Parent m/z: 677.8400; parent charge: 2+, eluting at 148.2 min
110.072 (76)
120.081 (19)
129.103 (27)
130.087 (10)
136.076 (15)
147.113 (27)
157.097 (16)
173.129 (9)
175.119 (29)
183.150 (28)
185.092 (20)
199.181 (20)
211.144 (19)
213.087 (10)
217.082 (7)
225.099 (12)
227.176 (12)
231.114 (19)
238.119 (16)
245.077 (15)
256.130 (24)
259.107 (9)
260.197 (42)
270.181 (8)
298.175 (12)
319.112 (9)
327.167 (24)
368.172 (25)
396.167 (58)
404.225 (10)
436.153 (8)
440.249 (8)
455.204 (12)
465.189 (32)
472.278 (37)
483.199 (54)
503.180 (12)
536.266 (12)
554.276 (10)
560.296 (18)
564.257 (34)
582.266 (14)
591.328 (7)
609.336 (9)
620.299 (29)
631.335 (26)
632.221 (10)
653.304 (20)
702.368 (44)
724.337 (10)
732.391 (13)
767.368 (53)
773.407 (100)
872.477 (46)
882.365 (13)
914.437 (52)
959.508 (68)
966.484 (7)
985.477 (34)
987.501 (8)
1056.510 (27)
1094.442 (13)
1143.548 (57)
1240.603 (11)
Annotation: 175.119 is y1+ +R, 560.296 is y4+ +WQA, 631.335 is y5+ +A, 702.368 is y6+ +A, 773.407 is y7+ +A, 872.477 is y8+ +V, 959.508 is y9+ +S, 259.107 is b2+ +[-17.0265]-QF, 396.167 is b3+ +H, 483.199 is b4+ +S, 582.266 is b5+ +V, 653.304 is b6+ +A, 724.337 is b7+ +A, 465.189 is b4-H2O+, 564.257 is b5-H2O+, 231.114 is a2+, 368.172 is a3+, 455.204 is a4+, 554.276 is a5+, 225.099 is internal HS, 110.072 is imm(H), 120.081 is imm(F)
Match: [-17.0265]-QFHSVAAAWQAR
Est. probability: 99%
Theoretical neutral mass: 1353.6578 Da
Precursor error: +5.6 ppm
Explained intensity: 48%
Bonds covered: 8 of 11
Source protein: Neurobeachin-like protein 2 (NBEAL2, Q6ZNJ1)
Location: 2194-2205
Observed mass: 1353.665 Da
Order not fixed by the main ion series: Q1-F2, W9-A11

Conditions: The sample analysed here came from Homo sapiens. The protein sample was treated with trypsin for digestion. Tandem mass spectra were obtained by HCD.